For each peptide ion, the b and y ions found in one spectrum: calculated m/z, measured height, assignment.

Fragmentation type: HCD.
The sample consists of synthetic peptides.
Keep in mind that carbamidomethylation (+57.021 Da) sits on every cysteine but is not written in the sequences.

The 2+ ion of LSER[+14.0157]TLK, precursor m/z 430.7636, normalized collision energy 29
(147.113; 30)[y(1)]  (201.123; 10)[b(2)]  (260.197; 4)[y(2)]  (301.169; 2)[b(5)(2+)]  (330.706; 4)[y(5)(2+)]
(361.245; 1)[y(3)]  (374.222; 36)[y(6)(2+)]  (500.283; 2)[b(4)]  (531.361; 7)[y(4)]  (601.330; 23)[b(5)]
(660.404; 32)[y(5)]  (714.414; 37)[b(6)]  (747.436; 100)[y(6)]

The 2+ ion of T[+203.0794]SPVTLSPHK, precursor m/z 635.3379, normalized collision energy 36
(147.113; 4)[y(1)]  (284.172; 24)[y(2)]  (381.224; 100)[y(3)]  (439.758; 32)[y(8)(2+)]  (468.257; 32)[y(4)]
(581.341; 16)[y(5)]  (682.388; 44)[y(6)]  (781.457; 10)[y(7)]  (878.509; 70)[y(8)]  (965.541; 5)[y(9)]

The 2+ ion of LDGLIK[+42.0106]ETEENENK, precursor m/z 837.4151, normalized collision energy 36
(147.113; 7)[y(1)]  (229.118; 26)[b(2)]  (261.156; 21)[y(2)]  (286.140; 100)[b(3)]  (390.198; 6)[y(3)]
(399.224; 22)[b(4)]  (504.241; 21)[y(4)]  (512.308; 1)[b(5)]  (633.284; 14)[y(5)]  (762.326; 9)[y(6)]
(863.374; 20)[y(7)]  (992.417; 24)[y(8)]  (1162.522; 25)[y(9)]  (1275.606; 7)[y(10)]

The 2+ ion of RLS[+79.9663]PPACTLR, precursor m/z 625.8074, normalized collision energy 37
(175.119; 36)[y(1)]  (270.192; 19)[b(2)]  (288.203; 4)[y(2)]  (389.251; 4)[y(3)]  (407.716; 5)[y(7)(2+)]
(549.281; 3)[y(4)]  (717.371; 13)[y(6)]  (814.424; 100)[y(7)]

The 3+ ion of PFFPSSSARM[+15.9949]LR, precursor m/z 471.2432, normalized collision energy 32
(175.119; 12)[y(1)]  (245.128; 64)[b(2)]  (288.203; 1)[y(2)]  (392.197; 7)[b(3)]  (418.724; 1)[y(7)(2+)]
(435.238; 1)[y(3)]  (462.240; 5)[y(8)(2+)]  (510.766; 100)[y(9)(2+)]  (576.282; 4)[b(5)]  (584.301; 99)[y(10)(2+)]
(657.835; 68)[y(11)(2+)]

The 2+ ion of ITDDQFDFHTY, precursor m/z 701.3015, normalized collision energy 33
(182.081; 14)[y(1)]  (215.139; 85)[b(2)]  (283.129; 24)[y(2)]  (330.166; 10)[b(3)]  (420.188; 100)[y(3)]
(445.193; 16)[b(4)]  (536.722; 1)[y(8)(2+)]  (567.256; 50)[y(4)]  (573.251; 7)[b(5)]  (644.759; 3)[y(10)(2+)]
(682.283; 51)[y(5)]  (720.320; 2)[b(6)]  (829.352; 51)[y(6)]  (835.347; 3)[b(7)]  (957.410; 18)[y(7)]
(1072.437; 30)[y(8)]  (1119.474; 2)[b(9)]  (1187.464; 57)[y(9)]  (1288.512; 38)[y(10)]